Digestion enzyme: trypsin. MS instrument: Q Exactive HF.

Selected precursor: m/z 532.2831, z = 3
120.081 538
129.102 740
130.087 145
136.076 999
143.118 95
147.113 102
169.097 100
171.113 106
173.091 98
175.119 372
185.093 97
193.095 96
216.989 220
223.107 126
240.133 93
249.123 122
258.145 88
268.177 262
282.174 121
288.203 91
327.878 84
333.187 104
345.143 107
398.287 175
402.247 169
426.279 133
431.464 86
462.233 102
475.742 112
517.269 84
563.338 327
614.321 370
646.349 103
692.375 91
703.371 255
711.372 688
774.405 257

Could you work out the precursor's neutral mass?
Neutral mass = 3 × (m/z − 1.00728) = 1593.827 Da.

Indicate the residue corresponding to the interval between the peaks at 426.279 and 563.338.
The gap is 137.059, which matches histidine (H), residue mass 137.059.

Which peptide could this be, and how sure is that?
IRGVHEEAGLAETGR - almost certain

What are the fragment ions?
175.12,y1
563.34,b5
774.41,y8
703.37,y7
398.29,a4
426.28,b4
223.11,y4-NH3²⁺
282.17,b5²⁺
333.19,y3
646.35,y6
462.23,y4
692.38,b6

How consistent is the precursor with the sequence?
Error in ppm: +3.2 (calculated m/z 532.2814).

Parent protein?
ATP synthase subunit alpha (Aud_009183, A0A8E0V0K7, Aspergillus udagawae), residues 62 to 76; it is shared, with other genes numbering 1.

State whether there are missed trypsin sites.
Missed cleavage count: 1; located after R2.

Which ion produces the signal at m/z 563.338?
Ion: b5. m/z: 563.338. Corresponds to the first 5 residues (IRGVH), charge 1+.